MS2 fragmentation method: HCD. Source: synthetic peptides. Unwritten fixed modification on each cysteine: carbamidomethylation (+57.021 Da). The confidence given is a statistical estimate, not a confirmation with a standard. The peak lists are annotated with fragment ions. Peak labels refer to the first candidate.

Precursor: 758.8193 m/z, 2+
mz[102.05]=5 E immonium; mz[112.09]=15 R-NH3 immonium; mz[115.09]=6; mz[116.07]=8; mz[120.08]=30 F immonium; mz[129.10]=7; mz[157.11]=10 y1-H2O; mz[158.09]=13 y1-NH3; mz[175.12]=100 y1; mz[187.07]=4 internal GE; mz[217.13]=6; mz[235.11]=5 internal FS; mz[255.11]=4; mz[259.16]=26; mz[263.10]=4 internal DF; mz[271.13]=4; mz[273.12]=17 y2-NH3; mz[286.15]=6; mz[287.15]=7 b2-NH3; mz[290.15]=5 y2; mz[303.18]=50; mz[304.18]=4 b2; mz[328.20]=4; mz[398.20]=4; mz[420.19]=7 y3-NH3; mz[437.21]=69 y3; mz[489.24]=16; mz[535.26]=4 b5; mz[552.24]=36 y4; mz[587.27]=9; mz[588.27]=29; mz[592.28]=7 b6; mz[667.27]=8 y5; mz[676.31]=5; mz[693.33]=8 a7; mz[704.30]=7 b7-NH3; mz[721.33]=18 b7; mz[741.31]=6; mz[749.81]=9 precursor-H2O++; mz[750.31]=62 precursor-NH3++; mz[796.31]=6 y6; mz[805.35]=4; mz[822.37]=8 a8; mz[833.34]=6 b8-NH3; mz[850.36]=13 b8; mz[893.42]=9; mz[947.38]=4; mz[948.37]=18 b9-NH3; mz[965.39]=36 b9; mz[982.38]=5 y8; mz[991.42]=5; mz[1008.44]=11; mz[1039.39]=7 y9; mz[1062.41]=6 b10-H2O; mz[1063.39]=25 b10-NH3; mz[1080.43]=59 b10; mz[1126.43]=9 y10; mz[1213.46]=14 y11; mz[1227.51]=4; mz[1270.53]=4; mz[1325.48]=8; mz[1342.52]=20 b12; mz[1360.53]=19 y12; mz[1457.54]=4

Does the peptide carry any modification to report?
No modification to report.

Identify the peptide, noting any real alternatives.
1) RFSSGGEEDDFDR, probability 99%

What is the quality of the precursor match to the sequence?
Taking 758.8186 as the calculated m/z, the error equals +0.9 ppm.